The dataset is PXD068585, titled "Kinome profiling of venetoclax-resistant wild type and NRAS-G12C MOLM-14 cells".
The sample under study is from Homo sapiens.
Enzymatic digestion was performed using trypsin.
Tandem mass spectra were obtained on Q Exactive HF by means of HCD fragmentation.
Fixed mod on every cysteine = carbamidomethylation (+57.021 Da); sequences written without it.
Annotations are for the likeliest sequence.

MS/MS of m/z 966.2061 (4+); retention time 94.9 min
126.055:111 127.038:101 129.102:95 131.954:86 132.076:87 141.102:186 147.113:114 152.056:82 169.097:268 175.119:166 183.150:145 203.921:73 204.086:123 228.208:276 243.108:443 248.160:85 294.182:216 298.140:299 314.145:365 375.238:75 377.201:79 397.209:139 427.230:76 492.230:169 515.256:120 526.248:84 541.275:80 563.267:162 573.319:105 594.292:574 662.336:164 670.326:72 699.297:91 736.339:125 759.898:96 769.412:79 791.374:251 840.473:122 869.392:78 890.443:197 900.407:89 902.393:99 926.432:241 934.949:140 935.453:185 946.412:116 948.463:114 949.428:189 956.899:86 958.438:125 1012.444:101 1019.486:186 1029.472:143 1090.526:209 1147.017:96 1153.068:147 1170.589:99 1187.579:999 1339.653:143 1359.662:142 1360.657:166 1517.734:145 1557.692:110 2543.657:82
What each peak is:
1187.579,y11+
594.292,y11++
243.108,b2+
314.145,b3+
298.140,internal-PAE
169.097,internal-AP
791.374,y7+
1090.526,y10+
890.443,y8+
141.102,internal-AP-CO
1019.486,y9+
492.230,y4+
1360.657,y27++
662.336,y6+
563.267,y5+
1153.068,y23++
1029.472,b10+
1359.662,y13+
397.209,internal-PAEV
147.113,y1+
1557.692,b15+
1012.444,b10-NH3+
1147.017,b23++
129.102,y1-H2O+
900.407,b9+
248.160,y2+
526.248,internal-PAEVE
541.275,b5+
377.201,y3+
427.230,b4+
What it could be:
#1 NQALNSTNGELNADDPTAGHSNAPITAPAEVEVADETK 0.99
Mods: none | Formula: C159H253N47O65 | Calculated monoisotopic mass: 3860.7937 Da | Matched intensity: 60% | Bonds covered: 21 of 37 | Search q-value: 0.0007 | Protein: Casein kinase I isoform gamma-2 (CSNK1G2, P78368) | Taxon: Homo sapiens | Stretches of unproven order: N1-Q2, S6-G9, N12-D15, P16-A23, P24-I25, T26-A27